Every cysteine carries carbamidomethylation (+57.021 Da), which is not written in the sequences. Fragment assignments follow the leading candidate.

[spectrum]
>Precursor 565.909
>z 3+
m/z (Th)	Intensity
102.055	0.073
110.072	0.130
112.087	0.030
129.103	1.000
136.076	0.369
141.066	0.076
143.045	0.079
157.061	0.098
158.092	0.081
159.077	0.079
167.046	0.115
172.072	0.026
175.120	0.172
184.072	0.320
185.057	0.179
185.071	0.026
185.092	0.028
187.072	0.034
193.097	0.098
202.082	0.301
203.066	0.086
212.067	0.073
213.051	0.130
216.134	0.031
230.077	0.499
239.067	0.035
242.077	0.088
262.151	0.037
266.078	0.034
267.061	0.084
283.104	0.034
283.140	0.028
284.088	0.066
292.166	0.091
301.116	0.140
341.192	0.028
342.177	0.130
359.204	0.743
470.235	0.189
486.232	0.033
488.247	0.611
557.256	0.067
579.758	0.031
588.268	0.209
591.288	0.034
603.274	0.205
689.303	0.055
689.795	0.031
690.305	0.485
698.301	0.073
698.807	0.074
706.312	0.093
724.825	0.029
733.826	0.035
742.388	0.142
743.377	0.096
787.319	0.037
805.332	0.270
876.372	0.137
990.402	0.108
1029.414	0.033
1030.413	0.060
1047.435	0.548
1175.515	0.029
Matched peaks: y1 = 175.12, y2 = 262.15, y3 = 359.20, y4 = 488.25, y5 = 603.27, y6 = 690.31, y7 = 805.33, y8 = 876.37, y10 = 1047.44, y11^2 = 588.27, y14^2 = 733.83, b2 = 230.08, b3 = 301.12, b7 = 706.31, y1-NH3 = 158.09, y3-H2O = 341.19, y3-NH3 = 342.18, y4-H2O = 470.24, y7-H2O = 787.32, y10-H2O = 1029.41, y10-NH3 = 1030.41, y11-NH3^2 = 579.76, y13-H2O^2 = 689.30, y13-NH3^2 = 689.80, y14-H2O^2 = 724.83, b2-H2O = 212.07, b2-NH3 = 213.05, b3-H2O = 283.10, b3-NH3 = 284.09, a2 = 202.08, int DA-CO = 159.08, int GN = 172.07, int DS-H2O = 185.06, int PS = 185.09, int DA = 187.07, int DS = 203.07, int YK = 292.17, E immonium = 102.06, R-NH3 immonium = 112.09, Y immonium = 136.08
Candidate: NDAGYKGNADSDEPSR
ID confidence: 99%
Modifications: none | Formula: C67H102N22O30 | Calculated monoisotopic mass: 1694.7132 Da | Cleavages seen: 13 of 15 | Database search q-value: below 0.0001 | Observed mass: 1694.705 Da

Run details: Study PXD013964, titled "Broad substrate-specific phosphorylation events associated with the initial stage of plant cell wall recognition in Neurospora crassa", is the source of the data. Sample species: Neurospora crassa. Protein digestion was performed with trypsin. Spectrometer: Q Exactive.